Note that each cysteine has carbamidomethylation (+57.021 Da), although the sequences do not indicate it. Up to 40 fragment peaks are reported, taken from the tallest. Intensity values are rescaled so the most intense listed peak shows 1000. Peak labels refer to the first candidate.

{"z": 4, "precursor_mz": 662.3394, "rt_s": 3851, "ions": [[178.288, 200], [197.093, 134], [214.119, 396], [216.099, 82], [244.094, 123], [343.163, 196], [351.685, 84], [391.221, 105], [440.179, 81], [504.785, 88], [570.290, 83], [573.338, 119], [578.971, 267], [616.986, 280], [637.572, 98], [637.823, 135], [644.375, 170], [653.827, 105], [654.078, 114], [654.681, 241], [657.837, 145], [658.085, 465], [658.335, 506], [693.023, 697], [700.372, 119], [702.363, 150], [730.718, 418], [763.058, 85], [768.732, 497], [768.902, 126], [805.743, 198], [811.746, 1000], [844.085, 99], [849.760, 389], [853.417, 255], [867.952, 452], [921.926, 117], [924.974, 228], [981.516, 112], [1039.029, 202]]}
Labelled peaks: [(573.34, "y5"), (644.38, "y6"), (391.22, "y7^2+"), (504.79, "y9^2+"), (700.37, "y12^2+"), (768.90, "y13^2+"), (867.95, "y15^2+"), (578.97, "y15^3+"), (924.97, "y16^2+"), (616.99, "y16^3+"), (981.52, "y17^2+"), (654.68, "y17^3+"), (1039.03, "y18^2+"), (693.02, "y18^3+"), (730.72, "y19^3+"), (768.73, "y20^3+"), (811.75, "y21^3+"), (849.76, "y22^3+"), (637.57, "y22^4+"), (214.12, "b2"), (343.16, "b3"), (570.29, "b5"), (197.09, "b2-NH3"), (440.18, "b4-NH3"), (657.84, "precursor-H2O^4+"), (658.09, "precursor-NH3^4+"), (216.10, "int(NE-CO)"), (244.09, "int(NE)"), (637.82, "y22^4+ M+1"), (658.34, "precursor-NH3^4+ M+1")]
Top candidate: VNENLDINPTHYLDINHADIVAR
Confidence: 0.99
Formula: C115H180N34O38
Mass error: +3.3 ppm
Explained intensity: 85%
Protein: Nucleoid-associated protein YejK (yejK, Q8XE68)
Protein's organism: Escherichia coli
Precursor neutral mass: 2645.328 Da
Residues the ladder does not order: P9-T10, Y12-D14, I15-N16, D19-R23

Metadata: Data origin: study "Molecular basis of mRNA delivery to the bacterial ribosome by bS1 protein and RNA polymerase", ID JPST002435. This one is from Escherichia coli. Sample details: fraction: peptide SEC fraction 8. Digest: trypsin. The spectra come from Orbitrap Fusion Lumos, and fragmentation was by HCD.